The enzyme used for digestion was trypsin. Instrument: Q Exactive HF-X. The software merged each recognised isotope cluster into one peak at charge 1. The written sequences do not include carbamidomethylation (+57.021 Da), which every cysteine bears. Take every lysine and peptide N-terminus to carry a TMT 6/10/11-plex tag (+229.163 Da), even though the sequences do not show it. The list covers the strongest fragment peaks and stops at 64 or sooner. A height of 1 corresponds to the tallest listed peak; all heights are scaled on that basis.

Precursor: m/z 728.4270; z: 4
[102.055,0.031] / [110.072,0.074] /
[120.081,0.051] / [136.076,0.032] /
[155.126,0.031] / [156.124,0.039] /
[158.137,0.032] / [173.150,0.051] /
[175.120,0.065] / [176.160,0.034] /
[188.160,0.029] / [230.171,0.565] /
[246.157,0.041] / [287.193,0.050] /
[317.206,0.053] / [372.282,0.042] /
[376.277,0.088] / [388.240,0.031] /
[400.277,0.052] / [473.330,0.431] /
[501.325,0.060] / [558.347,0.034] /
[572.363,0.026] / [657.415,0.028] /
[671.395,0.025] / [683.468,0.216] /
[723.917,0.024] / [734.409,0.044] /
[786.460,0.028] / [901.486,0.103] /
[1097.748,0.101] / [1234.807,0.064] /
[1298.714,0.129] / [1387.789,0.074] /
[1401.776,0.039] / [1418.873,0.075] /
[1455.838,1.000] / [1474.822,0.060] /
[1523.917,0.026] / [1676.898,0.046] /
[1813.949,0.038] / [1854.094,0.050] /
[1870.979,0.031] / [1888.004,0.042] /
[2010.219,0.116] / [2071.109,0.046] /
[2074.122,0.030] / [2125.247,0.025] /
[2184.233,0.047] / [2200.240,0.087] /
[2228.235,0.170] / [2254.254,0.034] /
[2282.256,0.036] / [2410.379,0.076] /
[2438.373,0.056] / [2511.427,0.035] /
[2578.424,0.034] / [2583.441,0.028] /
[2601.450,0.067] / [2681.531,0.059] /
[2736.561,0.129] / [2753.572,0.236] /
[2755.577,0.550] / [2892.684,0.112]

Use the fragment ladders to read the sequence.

The 4+ precursor at m/z 728.4270 corresponds to a neutral mass of 2909.679 Da.

In the y series, reading runs from the C-terminus and begins at water plus a proton (19.018):
y1 376.277: +357.259 = K(+229.16)
y2 473.330: +97.053 = P
y4 683.468: +210.138 = maybe L/I + P; order not shown
y6 1097.748: +414.280 = maybe G + K(+229.16); order not shown
y7 1234.807: +137.059 = H
y ion 1523.917: +289.110 = an unread stretch
y ion 2010.219: +486.302 = maybe E + K(+229.16); order not shown
y ion 2125.247: +115.028 = D
y ion 2410.379: +285.132 = maybe E + R, or V + W; order not shown
y ion 2511.427: +101.048 = T
What is left from the last y ion to MH+: 399.26 = maybe A + V, or G + L/I, after taking off the terminal +229.16; order not shown

b ions, from the N-terminus, starting at a proton (1.007):
b1 287.193: +286.186 = G with the terminal +229.16
b2 400.277: +113.084 = L/I
b3 501.325: +101.048 = T
b4 558.347: +57.022 = G
b5 657.415: +99.068 = V
b6 786.460: +129.045 = E
b7 901.486: +115.026 = D
b9 1387.789: +486.303 = maybe E + K(+229.16); order not shown
b10 1474.822: +87.033 = S
b ion 1676.898: +202.076 = maybe A + M, or D + S, or T + T; order not shown
b ion 1813.949: +137.051 = H
b ion 1870.979: +57.030 = G
b ion 2228.235: +357.256 = K(+229.16)
b ion 2438.373: +210.138 = maybe L/I + P; order not shown
The last b ion falls 454.30 short of MH+ minus water, which corresponds to maybe K(+229.16) + P; order not shown

Sequence with mass gaps: GLTGVED[gap 486.303]S[gap 202.076]HGK[gap 210.138]PK. Each L may be isoleucine.

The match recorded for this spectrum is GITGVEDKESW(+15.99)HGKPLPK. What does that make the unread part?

Gap 486.303 -> K(+229.16)E (486.300)
Gap 202.076 -> W(+15.99) (202.074)
Gap 210.138 -> PL (210.137)
Calculated mass 2909.679 Da; observed 2909.679 Da.

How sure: 90%
Assigned peaks:
| m/z | ion |
|---|---|
| 376.277 | y1 |
| 473.330 | y2 |
| 683.468 | y4 |
| 1097.748 | y6 |
| 1234.807 | y7 |
| 1523.917 | y9 |
| 2010.219 | y11 |
| 2125.247 | y12 |
| 2410.379 | y15 |
| 2511.427 | y16 |
| 287.193 | b1 |
| 400.277 | b2 |
| 501.325 | b3 |
| 558.347 | b4 |
| 657.415 | b5 |
| 786.460 | b6 |
| 901.486 | b7 |
| 1387.789 | b9 |
| 1474.822 | b10 |
| 1676.898 | b11 |
| 1813.949 | b12 |
| 1870.979 | b13 |
| 2228.235 | b14 |
| 2438.373 | b16 |
| 372.282 | a2 |
| 2200.240 | a14 |
| 102.055 | Imm-E |
| 110.072 | Imm-H |
| 230.171 | cleaved tag |